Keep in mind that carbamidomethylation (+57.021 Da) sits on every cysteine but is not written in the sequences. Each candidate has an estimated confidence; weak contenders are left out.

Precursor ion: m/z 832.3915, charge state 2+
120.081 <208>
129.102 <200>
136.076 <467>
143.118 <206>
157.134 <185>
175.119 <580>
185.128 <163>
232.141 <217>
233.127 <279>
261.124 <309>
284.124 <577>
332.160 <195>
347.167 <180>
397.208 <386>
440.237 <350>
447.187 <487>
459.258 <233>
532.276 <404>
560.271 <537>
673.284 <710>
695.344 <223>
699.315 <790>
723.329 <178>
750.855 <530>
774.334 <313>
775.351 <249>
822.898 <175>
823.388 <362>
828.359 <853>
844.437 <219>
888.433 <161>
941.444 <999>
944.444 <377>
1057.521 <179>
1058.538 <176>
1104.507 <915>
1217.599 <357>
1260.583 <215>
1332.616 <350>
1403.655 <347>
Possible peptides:
- YPADLYLEGSDQHR - very high
Modified residues: none
Calculated mass: 1662.7638 Da
Share of listed intensity explained: 71%
Measured neutral mass: 1662.768 Da
Explained peaks: 175.119 is y1, 440.237 is y3, 699.315 is y6, 828.359 is y7, 941.444 is y8, 1104.507 is y9, 1217.599 is y10, 1332.616 is y11, 1403.655 is y12, 750.855 is y13^2, 261.124 is b2, 332.160 is b3, 447.187 is b4, 560.271 is b5, 723.329 is b6, 233.127 is a2, 532.276 is a5, 695.344 is a6, 823.388 is precursor-18^2, 284.124 is internal PAD, 397.208 is internal PADL, 136.076 is imm. Y

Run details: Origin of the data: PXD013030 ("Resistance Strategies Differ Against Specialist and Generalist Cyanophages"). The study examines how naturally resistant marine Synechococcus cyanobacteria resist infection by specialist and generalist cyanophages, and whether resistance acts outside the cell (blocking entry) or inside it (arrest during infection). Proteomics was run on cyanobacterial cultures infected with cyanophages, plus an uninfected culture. Recorded for this sample: organism: Synechococcus; treatment: cyanophage infection. Protein digestion was performed with trypsin. Precursors were fragmented using HCD; instrument: Q Exactive.